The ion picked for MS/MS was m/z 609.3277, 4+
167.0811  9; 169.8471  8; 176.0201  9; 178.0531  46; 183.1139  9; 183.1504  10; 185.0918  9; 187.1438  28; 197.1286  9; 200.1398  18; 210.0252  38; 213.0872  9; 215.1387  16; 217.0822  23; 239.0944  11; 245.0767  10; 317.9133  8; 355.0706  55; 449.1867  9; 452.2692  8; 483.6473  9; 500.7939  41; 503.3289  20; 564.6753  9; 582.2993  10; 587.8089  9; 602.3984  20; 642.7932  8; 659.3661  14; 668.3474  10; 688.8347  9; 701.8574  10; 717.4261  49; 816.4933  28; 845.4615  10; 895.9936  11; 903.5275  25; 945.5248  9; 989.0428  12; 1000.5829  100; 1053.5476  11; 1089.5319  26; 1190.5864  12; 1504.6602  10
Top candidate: ITDESVIRQFNMPSVDVTKVR [strong]
Mods: none
Formula: C105H176N30O34S
Precursor mass error: +5.4 ppm
Bonds covered: 8 of 20
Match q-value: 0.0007
Neutral mass: 2433.282 Da
Identified fragments: [(1000.5829, "y9"), (717.4261, "y6"), (500.7939, "y9²⁺"), (187.1438, "a2"), (816.4933, "y7"), (903.5275, "y8"), (217.0822, "internal-TD"), (503.3289, "y4"), (602.3984, "y5"), (215.1387, "b2"), (659.3661, "y17³⁺"), (245.0767, "internal-DE"), (167.0811, "internal-PS-H2O"), (185.0918, "internal-PS"), (197.1286, "b2-H2O"), (452.2692, "y8²⁺")]

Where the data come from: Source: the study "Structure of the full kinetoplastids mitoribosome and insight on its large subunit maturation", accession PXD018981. Species listed for the study: Leishmania tarentolae and Trypanosoma cruzi cruzi. The digest was prepared with trypsin. Instrument of acquisition: Q Exactive.